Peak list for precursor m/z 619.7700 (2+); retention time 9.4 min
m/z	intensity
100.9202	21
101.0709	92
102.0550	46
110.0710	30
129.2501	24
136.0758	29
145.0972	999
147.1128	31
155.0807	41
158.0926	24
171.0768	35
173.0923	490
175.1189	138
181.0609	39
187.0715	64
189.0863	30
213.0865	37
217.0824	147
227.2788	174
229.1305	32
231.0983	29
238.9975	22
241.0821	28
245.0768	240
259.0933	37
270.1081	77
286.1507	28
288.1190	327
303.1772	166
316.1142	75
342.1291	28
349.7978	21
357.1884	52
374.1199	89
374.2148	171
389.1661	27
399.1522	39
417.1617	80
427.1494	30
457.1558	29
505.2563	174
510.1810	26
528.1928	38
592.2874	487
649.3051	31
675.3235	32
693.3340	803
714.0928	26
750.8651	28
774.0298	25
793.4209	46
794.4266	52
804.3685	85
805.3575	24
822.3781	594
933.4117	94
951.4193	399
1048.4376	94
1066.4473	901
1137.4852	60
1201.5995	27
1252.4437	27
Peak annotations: imm. E 102.0550 | a2 145.0972 | b2-H2O 155.0807 | y1-NH3 158.0926 | int TS-H2O 171.0768 | b2 173.0923 | y1 175.1189 | int AD 187.0715 | int TS 189.0863 | int ET-H2O 213.0865 | int DE-CO 217.0824 | y2-NH3 229.1305 | int ET 231.0983 | int EE-H2O 241.0821 | int DE 245.0768 | int EE 259.0933 | b3-H2O 270.1081 | y3-NH3 286.1507 | b3 288.1190 | y3 303.1772 | int ADE 316.1142 | y4-NH3 357.1884 | int DEE 374.1199 | y4 374.2148 | a4 389.1661 | b4-H2O 399.1522 | b4 417.1617 | y5 505.2563 | b5-H2O 528.1928 | y6 592.2874 | y7-H2O 675.3235 | y7 693.3340 | y8-H2O 804.3685 | y8-NH3 805.3575 | y8 822.3781 | y9-H2O 933.4117 | y9 951.4193 | y10-H2O 1048.4376 | y10 1066.4473 | y11 1137.4852
Possible identities: {"TADEETSMAGAR": "99%"}
Modified residues: none; Calculated mass: 1237.5245 Da; Precursor error: +0.8 ppm; Cleavages seen: 10 of 11; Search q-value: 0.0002; Measured neutral mass: 1237.525 Da; Cleavage: one end was not made by the enzyme; Residues the ladder does not order: G10-A11

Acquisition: The digest was prepared with trypsin. The method of fragmentation was HCD.